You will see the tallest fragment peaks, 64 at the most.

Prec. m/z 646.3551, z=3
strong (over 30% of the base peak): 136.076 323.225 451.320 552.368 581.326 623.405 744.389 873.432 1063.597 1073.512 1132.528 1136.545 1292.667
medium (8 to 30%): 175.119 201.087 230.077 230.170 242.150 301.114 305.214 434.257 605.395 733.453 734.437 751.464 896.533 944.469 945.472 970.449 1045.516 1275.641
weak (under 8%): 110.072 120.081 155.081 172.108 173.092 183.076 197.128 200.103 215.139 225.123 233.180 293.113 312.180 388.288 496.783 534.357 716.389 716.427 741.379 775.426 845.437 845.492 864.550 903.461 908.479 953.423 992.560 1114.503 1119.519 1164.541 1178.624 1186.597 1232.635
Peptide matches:
1. (tmtpro)-EFYEAEIQATK(tmtpro) (prob. 0.99)
Modified residues: a TMTpro tag on the N-terminus and a TMTpro tag on K11 | Calculated monoisotopic mass: 1936.0439 Da | Error: -0.2 ppm | Cleavages seen: 10 of 10 | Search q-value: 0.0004 | From protein: Alpha-1-antitrypsin-like (LOC103056397, A0A9F5IN98) | Position in protein: 150-160 | Neutral mass: 1936.043 Da | Order not shown by the fragments: none
Assignments: imm(F) at 120.081 | imm(Y) at 136.076 | int(AT-18) at 155.081 | int(QA-28) at 172.108 | int(AT) at 173.092 | int(EA-18) at 183.076 | int(QA) at 200.103 | int(EA) at 201.087 | int(IQ) at 242.150 | int(YE) at 293.113 | cleaved tag at 305.214 | b1 at 434.257 | y1 at 451.320 | y2-18 at 534.357 | y2 at 552.368 | b2 at 581.326 | y3-18 at 605.395 | y3 at 623.405 | a3 at 716.389 | y4-18 at 733.453 | y4-17 at 734.437 | b3 at 744.389 | y4 at 751.464 | a4 at 845.437 | y5 at 864.550 | b4 at 873.432 | b5 at 944.469 | a6 at 1045.516 | b6 at 1073.512 | b7 at 1186.597

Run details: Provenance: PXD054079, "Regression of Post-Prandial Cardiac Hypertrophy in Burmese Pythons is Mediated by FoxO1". The sample was taken from Python bivittatus. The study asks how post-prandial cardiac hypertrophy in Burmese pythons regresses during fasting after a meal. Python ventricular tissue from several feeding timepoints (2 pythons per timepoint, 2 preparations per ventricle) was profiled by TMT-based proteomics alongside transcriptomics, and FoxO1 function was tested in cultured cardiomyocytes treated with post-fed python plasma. enzyme=trypsin. Instrument of acquisition: Q Exactive HF-X. Fragment peaks have been charge-reduced to 1+ wherever their charge could be determined.